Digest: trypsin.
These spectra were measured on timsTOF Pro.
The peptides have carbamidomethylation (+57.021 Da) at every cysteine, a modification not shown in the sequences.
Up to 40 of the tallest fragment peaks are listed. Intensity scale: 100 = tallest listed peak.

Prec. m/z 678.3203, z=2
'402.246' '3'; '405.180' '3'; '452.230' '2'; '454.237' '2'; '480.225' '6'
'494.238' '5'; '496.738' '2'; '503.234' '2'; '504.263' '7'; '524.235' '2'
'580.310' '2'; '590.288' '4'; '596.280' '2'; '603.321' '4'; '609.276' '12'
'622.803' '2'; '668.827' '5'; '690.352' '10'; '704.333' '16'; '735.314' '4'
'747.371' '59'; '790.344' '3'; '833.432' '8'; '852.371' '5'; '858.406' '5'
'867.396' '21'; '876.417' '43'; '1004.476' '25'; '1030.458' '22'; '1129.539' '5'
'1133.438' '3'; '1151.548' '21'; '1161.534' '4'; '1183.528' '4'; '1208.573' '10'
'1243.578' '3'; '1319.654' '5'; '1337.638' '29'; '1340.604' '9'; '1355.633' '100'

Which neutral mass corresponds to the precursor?
A neutral mass of 1354.626 Da follows from (m/z − 1.00728) × 2.

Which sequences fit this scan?
FGFQEGSVSNQR, 99%

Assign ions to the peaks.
{"1355.633": "precursor+", "747.371": "y7+", "876.417": "y8+", "1004.476": "y9+", "1151.548": "y10+", "1208.573": "y11+", "690.352": "y6+", "480.225": "b4+", "858.406": "y8-H2O+", "735.314": "b7-H2O+", "603.321": "y5+", "405.180": "internal-FQE", "596.280": "y11-NH3++", "452.230": "a4+"}
Likely co-fragmented peptide: INVYYNEATGGR (2+), giving y6+ 590.288, y7+ 704.333, y8+ 867.396, y9+ 1030.458, y11+ 1243.578